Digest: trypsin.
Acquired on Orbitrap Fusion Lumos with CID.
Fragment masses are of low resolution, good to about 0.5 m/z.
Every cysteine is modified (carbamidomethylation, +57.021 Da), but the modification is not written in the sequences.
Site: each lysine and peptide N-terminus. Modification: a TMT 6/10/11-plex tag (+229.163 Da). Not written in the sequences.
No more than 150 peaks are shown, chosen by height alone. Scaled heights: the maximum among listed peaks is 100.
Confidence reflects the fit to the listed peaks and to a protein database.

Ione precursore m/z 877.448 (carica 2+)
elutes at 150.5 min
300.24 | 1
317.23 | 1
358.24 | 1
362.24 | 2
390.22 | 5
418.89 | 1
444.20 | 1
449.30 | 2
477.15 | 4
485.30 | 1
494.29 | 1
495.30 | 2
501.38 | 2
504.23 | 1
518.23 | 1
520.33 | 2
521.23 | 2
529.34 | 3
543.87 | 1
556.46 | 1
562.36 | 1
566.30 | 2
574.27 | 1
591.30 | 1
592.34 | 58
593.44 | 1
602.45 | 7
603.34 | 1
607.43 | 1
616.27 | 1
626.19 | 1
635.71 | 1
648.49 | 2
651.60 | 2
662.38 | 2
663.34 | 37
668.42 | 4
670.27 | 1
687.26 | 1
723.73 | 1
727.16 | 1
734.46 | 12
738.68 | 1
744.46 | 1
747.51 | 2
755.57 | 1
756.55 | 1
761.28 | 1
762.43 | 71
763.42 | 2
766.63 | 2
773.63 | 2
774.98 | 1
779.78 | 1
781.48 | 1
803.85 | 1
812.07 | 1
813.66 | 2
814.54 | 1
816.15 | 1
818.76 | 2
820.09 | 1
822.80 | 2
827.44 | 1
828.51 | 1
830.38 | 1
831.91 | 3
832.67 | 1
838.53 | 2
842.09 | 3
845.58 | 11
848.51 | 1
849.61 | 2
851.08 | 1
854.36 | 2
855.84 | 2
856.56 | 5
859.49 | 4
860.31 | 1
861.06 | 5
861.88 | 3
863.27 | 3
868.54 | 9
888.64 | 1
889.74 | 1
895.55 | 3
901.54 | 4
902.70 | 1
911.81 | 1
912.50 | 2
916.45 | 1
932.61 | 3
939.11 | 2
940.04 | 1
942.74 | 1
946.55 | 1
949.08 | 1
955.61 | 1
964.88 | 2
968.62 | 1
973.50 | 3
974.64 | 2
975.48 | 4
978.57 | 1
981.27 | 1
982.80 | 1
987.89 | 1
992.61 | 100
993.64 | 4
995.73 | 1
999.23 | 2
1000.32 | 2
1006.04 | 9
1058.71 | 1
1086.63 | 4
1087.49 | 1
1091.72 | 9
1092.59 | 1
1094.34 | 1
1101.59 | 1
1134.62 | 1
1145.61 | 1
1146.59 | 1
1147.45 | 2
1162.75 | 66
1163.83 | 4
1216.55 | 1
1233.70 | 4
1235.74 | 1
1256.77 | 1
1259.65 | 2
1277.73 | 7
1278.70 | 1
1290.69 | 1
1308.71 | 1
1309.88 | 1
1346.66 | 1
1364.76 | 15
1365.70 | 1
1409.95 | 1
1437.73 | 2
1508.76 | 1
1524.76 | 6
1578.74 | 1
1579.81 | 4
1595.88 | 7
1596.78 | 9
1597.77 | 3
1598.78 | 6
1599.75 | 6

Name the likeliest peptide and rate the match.
* CSDAVPGGLFGFAAR (99%)

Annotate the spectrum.
390.22 [b1], 521.23 [y5], 592.34 [b3], 593.44 [b3 M+1], 663.34 [b4], 668.42 [y6], 734.46 [a5], 762.43 [b5], 763.42 [b5 M+1], 859.49 [b6], 860.31 [b6 M+1], 868.54 [precursor-18^2], 895.55 [y9], 973.50 [b8], 975.48 [y10-17], 992.61 [y10], 993.64 [y10 M+1], 1086.63 [b9], 1087.49 [b9 M+1], 1091.72 [y11], 1092.59 [y11 M+1], 1162.75 [y12], 1163.83 [y12 M+1], 1233.70 [b10], 1259.65 [y13-18], 1277.73 [y13], 1278.70 [y13 M+1], 1364.76 [y14], 1365.70 [y14 M+1], 1579.81 [b14]